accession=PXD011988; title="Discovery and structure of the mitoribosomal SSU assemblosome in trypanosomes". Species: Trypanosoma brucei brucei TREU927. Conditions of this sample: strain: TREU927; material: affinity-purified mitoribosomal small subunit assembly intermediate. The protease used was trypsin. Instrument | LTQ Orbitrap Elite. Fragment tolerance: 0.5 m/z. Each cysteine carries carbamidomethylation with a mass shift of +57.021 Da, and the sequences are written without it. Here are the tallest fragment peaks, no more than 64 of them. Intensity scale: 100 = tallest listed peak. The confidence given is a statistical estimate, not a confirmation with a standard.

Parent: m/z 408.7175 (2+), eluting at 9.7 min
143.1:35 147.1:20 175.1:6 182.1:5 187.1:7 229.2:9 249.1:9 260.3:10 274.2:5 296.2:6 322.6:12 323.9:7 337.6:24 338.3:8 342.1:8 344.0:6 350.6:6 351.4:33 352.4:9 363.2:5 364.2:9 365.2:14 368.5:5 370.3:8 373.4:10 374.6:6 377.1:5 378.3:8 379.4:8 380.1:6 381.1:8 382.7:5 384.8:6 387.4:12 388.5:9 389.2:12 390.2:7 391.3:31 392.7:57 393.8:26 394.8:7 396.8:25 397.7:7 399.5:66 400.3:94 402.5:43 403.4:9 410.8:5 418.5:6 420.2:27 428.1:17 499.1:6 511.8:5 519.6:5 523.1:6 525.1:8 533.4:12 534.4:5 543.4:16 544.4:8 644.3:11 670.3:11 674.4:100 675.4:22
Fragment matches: y1 at 147.1 | y5 at 543.4 | y6 at 674.4 | y7^2 at 373.4 | b2 at 143.1 | b3 at 274.2 | b4 at 389.2 | b7 at 670.3 | precursor-H2O^2 at 399.5 | y5+i at 544.4 | y6+i at 675.4
Possible identities:
1. AAMDPIAK, confident, 99%
Mods: none; Molecular formula: C35H61N9O11S; Calculated mass: 815.4211 Da; Error: -0.8 ppm; Backbone bonds with an ion: 5 of 7; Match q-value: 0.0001; Protein match: Uncharacterized protein (25N14.160, Q586K1); Position in protein: 515-522; Order not fixed by the main ion series: P5-A7